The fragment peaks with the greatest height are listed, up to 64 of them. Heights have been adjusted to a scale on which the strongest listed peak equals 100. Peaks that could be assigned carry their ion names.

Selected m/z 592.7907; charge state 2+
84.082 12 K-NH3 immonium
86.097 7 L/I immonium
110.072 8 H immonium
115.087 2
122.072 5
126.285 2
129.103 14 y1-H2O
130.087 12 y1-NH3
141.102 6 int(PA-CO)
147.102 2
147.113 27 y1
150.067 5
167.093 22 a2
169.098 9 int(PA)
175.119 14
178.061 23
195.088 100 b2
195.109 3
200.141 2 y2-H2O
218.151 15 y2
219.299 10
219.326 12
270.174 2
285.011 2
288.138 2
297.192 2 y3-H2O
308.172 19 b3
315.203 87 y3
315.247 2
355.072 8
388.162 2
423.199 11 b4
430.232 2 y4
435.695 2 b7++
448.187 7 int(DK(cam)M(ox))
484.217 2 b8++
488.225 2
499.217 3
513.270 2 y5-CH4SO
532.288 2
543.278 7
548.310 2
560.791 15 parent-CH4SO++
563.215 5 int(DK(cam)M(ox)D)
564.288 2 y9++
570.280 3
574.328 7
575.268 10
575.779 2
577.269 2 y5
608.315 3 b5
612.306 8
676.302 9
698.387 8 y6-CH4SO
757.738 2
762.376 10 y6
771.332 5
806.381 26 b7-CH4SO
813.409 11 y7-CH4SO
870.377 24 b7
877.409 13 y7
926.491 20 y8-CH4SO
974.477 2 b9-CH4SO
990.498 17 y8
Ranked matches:
1) GHLDK(cam)M(ox)DPAK: 90%
Molecular formula: C49H81N15O17S
Monoisotopic mass: 1183.5656 Da
Precursor error: +1.1 ppm
Cleavages seen: 9 of 9
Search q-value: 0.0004
Taxon: Drosophila melanogaster

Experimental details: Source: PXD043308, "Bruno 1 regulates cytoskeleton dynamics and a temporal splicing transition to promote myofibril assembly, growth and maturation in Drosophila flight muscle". Organism: Drosophila melanogaster. Sample conditions: material: flight muscle. The peptides result from digestion with trypsin. These are HCD spectra acquired on Q Exactive HF.